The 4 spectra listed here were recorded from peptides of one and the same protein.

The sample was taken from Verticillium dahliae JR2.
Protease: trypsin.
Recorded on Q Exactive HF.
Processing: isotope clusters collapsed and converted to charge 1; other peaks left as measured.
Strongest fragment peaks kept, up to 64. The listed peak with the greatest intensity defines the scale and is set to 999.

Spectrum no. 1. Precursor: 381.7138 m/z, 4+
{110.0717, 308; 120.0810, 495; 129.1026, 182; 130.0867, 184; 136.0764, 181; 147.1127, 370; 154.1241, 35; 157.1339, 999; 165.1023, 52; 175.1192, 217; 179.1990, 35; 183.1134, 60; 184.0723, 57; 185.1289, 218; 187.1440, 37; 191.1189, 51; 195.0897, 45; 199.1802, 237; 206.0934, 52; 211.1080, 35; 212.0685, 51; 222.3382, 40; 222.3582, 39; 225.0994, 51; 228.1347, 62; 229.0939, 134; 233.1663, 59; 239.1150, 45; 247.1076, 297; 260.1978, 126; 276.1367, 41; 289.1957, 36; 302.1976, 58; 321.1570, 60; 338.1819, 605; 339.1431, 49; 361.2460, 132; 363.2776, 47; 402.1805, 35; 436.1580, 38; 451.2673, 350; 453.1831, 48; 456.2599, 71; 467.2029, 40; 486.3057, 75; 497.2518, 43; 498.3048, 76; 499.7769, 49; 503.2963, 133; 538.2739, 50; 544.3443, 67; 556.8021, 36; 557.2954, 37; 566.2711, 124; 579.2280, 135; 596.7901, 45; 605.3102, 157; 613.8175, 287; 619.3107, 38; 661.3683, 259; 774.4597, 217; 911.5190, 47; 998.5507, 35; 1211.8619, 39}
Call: ALLNNSHIYHTIK (99%)
Identified fragments:
m/z 157.1339: a2
m/z 338.1819: int(SHI)
m/z 147.1127: y1
m/z 110.0717: H immonium
m/z 613.8175: y10²⁺
m/z 661.3683: y5
m/z 185.1289: b2
m/z 774.4597: y6
m/z 130.0867: y1-NH3
m/z 129.1026: y1-H2O
m/z 136.0764: Y immonium
m/z 605.3102: y10-NH3²⁺
m/z 229.0939: int(NN)
m/z 361.2460: y3
m/z 260.1978: y2
m/z 498.3048: y4
m/z 456.2599: y7²⁺
m/z 228.1347: int(LN)
m/z 225.0994: int(SH)
m/z 339.1431: int(NSH)
m/z 499.7769: y8²⁺
m/z 453.1831: int(NNSH)
m/z 911.5190: y7
m/z 239.1150: int(HT)
m/z 556.8021: y9²⁺
m/z 402.1805: int(YHT)
m/z 998.5507: y8

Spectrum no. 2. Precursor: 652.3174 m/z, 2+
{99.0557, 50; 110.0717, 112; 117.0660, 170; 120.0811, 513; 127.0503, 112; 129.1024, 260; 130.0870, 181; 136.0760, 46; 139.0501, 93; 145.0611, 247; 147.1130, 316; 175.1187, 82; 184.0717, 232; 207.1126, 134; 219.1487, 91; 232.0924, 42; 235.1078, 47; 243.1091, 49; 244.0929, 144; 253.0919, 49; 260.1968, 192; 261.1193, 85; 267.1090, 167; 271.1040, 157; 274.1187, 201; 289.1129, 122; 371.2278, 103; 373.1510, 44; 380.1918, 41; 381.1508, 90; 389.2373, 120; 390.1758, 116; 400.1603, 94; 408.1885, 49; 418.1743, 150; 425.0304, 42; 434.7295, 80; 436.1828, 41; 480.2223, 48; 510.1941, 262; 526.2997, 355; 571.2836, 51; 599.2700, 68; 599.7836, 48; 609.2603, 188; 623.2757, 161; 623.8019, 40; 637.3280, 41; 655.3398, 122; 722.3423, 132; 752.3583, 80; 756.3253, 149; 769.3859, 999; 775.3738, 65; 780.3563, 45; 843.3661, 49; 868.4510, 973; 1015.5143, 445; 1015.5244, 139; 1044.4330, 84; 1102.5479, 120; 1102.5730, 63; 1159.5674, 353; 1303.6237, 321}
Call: GSGSFVNEHEIK (99%)
Identified fragments:
m/z 769.3859: y6
m/z 868.4510: y7
m/z 120.0811: F immonium
m/z 526.2997: y4
m/z 1159.5674: y10
m/z 1303.6237: parent
m/z 147.1130: y1
m/z 510.1941: int(NEHE)
m/z 129.1024: y1-H2O
m/z 145.0611: b2
m/z 184.0717: b3-H2O
m/z 260.1968: y2
m/z 130.0870: y1-NH3
m/z 117.0660: a2
m/z 267.1090: int(EH)
m/z 271.1040: b4-H2O
m/z 418.1743: b5-H2O
m/z 244.0929: int(NE)
m/z 1015.5244: y8
m/z 207.1126: int(SF-CO)
m/z 289.1129: b4
m/z 655.3398: y5
m/z 1102.5479: y9
m/z 389.2373: y3
m/z 110.0717: H immonium
m/z 127.0503: b2-H2O
m/z 371.2278: y3-H2O
m/z 381.1508: int(NEH)
m/z 261.1193: a4
m/z 1044.4330: b10
m/z 752.3583: y6-NH3
m/z 434.7295: y7²⁺
m/z 571.2836: y10-H2O²⁺
m/z 408.1885: a5
m/z 480.2223: int(VNEH)
m/z 235.1078: int(SF)
m/z 232.0924: int(SGS)
m/z 380.1918: int(HEI)
m/z 436.1828: b5
m/z 637.3280: y5-H2O
m/z 623.8019: y11²⁺

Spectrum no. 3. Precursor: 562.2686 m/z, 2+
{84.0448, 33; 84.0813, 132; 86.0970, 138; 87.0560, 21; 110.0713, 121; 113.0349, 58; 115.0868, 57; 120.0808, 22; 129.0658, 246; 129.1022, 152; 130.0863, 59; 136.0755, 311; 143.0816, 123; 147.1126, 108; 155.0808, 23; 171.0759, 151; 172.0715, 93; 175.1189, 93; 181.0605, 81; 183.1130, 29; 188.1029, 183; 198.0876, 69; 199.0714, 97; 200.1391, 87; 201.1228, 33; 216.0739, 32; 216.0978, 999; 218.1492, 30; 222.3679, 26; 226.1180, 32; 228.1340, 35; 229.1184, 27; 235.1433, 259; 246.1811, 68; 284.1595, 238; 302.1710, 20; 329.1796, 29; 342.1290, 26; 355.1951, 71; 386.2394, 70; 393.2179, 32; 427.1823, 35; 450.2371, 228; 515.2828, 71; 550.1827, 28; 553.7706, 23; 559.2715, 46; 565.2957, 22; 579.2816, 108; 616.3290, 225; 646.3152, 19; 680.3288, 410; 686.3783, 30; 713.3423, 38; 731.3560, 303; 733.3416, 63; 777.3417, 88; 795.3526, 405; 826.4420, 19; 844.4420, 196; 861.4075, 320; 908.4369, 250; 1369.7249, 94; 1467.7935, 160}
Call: TNLDTEGM[Oxidation]VK (99%)
Identified fragments:
m/z 216.0978: b2
m/z 680.3288: y6
m/z 795.3526: y7
m/z 731.3560: y7-CH4SO
m/z 908.4369: y8
m/z 450.2371: y4
m/z 616.3290: y6-CH4SO
m/z 844.4420: y8-CH4SO
m/z 188.1029: a2
m/z 129.1022: y1-H2O
m/z 86.0970: L/I immonium
m/z 84.0813: K-NH3 immonium
m/z 579.2816: y5
m/z 147.1126: y1
m/z 199.0714: b2-NH3
m/z 777.3417: y7-H2O
m/z 200.1391: int(NL-CO)
m/z 515.2828: y5-CH4SO
m/z 386.2394: y4-CH4SO
m/z 198.0876: b2-H2O
m/z 246.1811: y2
m/z 130.0863: y1-NH3
m/z 427.1823: b4-NH3
m/z 228.1340: int(NL)
m/z 84.0448: E-H2O immonium
m/z 201.1228: int(LD-CO)
m/z 393.2179: y3
m/z 329.1796: b3
m/z 229.1184: int(LD)
m/z 87.0560: N immonium

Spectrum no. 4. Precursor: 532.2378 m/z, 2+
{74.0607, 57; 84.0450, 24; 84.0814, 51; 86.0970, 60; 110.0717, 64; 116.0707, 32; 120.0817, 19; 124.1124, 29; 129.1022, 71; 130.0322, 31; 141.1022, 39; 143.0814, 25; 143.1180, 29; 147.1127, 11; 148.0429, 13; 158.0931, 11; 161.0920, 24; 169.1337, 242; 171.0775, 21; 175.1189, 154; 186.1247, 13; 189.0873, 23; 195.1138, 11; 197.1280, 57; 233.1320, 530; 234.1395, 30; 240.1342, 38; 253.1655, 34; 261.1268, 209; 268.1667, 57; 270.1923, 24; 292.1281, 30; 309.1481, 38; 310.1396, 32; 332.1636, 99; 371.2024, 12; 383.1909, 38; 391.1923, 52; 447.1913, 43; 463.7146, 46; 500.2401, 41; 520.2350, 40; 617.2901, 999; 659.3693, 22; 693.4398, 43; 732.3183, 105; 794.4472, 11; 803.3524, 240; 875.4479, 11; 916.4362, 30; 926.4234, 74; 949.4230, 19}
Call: M[Oxidation]LADPETDR (99%)
Identified fragments:
m/z 617.2901: y5
m/z 233.1320: a2
m/z 803.3524: y7
m/z 261.1268: b2
m/z 175.1189: y1
m/z 732.3183: y6
m/z 332.1636: b3
m/z 86.0970: L/I immonium
m/z 74.0607: T immonium
m/z 197.1280: b2-CH4SO
m/z 268.1667: b3-CH4SO
m/z 391.1923: y3
m/z 447.1913: b4
m/z 500.2401: parent-CH4SO²⁺
m/z 520.2350: y4
m/z 309.1481: y5²⁺
m/z 383.1909: b4-CH4SO
m/z 916.4362: y8
m/z 84.0450: E-H2O immonium
m/z 158.0931: y1-NH3

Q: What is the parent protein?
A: Dihydrolipoyl dehydrogenase (BJF96_g10033, A0A2J8D0L6).

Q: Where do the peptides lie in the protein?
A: ALLNNSHIYHTIK (92-104), GSGSFVNEHEIK (153-164), TNLDTEGMVK (431-440), MLADPETDR (441-449).

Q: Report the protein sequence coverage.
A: 44 of 508 amino acid residues (9%).